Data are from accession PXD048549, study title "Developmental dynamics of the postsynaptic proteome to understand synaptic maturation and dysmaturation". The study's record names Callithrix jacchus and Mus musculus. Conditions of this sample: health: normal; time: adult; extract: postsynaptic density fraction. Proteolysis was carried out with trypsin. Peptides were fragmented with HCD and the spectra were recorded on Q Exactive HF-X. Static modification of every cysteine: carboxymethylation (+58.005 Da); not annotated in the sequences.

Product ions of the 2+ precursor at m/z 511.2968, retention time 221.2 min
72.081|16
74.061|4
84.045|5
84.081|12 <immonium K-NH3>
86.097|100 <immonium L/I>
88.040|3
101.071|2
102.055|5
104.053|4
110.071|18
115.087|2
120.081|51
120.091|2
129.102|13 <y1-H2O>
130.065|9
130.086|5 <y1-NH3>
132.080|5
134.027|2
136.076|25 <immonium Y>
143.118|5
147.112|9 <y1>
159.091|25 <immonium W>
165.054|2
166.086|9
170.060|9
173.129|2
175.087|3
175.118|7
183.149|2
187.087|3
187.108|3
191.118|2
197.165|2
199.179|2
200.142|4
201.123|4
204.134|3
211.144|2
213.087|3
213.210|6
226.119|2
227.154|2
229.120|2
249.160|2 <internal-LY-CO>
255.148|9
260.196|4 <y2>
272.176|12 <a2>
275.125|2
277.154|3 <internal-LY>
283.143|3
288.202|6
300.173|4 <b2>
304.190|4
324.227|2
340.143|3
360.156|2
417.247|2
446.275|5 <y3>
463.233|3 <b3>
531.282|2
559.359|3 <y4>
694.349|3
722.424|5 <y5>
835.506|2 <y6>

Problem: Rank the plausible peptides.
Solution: WLYLWLK
Conf.: 99%

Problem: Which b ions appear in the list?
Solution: b2 and b3.